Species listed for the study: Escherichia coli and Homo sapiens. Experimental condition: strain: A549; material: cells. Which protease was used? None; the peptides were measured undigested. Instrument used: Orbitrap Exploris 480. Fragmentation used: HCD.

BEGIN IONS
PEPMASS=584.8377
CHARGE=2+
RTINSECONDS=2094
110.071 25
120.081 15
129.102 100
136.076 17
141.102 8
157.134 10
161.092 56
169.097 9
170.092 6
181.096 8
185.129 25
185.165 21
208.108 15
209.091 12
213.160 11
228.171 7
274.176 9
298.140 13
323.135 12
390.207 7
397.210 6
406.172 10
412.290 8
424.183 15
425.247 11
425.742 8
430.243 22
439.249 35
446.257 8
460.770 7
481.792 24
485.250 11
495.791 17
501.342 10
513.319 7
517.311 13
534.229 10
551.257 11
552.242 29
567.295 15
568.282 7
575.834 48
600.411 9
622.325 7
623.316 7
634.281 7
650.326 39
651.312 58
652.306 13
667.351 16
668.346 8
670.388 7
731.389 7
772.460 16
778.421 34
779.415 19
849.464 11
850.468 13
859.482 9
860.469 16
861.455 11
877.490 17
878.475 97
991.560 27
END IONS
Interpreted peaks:
161.092,y2+ +AA
274.176,y3+ +I
501.342,y5+ +KV
600.411,y6+ +V
668.346,b6+
208.108,b2-H2O+
209.091,b2-NH3+
323.135,b3-NH3+
424.183,b4-NH3+
551.257,b5-H2O+
552.242,b5-NH3+
650.326,b6-H2O+
651.312,b6-NH3+
778.421,b7-H2O+
779.415,b7-NH3+
390.207,b7-NH3++
877.490,b8-H2O+
878.475,b8-NH3+
439.249,b8-H2O++
991.560,b9-NH3+
495.791,b9-H2O++
575.834,p-H2O++
157.134,IA-CO internal
185.129,IA internal
185.165,VI-CO internal
213.160,VI internal
228.171,VK internal
Assignment: QPNTQVKVIAA
Assignment confidence: good, 90%
Formula: C51H89N15O16
Mass error: -0.3 ppm
Share of listed intensity explained: 56%
Cleavages seen: 4 of 10
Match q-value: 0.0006